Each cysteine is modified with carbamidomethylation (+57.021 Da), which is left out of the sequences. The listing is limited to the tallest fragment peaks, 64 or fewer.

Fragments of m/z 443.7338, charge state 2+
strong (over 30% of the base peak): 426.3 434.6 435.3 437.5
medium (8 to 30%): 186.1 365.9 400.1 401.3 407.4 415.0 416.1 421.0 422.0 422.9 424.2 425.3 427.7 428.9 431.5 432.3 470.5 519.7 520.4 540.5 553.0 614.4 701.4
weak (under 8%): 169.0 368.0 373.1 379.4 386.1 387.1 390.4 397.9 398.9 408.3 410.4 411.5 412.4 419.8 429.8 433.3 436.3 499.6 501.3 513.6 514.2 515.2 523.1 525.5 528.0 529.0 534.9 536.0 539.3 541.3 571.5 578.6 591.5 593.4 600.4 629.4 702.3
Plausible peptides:
* GQSIQEPK (85%)
* ANSLKPEQ (10%)
The fragments do not clearly separate these candidates.
PTMs: none
Chemical formula: C37H63N11O14
Calculated monoisotopic mass: 885.4556 Da
Bond coverage: 4 of 7
Termini: one end was not made by the enzyme
Order not fixed by the main ion series: G1-Q2, E6-K8
Identified fragments, assuming the first:
  169.0 b2-NH3
  186.1 b2
  386.1 b4
  434.6 precursor-H2O²⁺
  501.3 y4
  514.2 b5
  614.4 y5
  701.4 y6
  702.3 y6 iso1

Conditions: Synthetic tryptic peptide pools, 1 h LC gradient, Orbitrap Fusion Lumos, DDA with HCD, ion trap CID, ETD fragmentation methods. The sample: run type: standard; material: synthetic tryptic peptide pool. Fragmented by CID. MS2 resolution: low (0.5 m/z tolerance). The sample consists of synthetic peptides.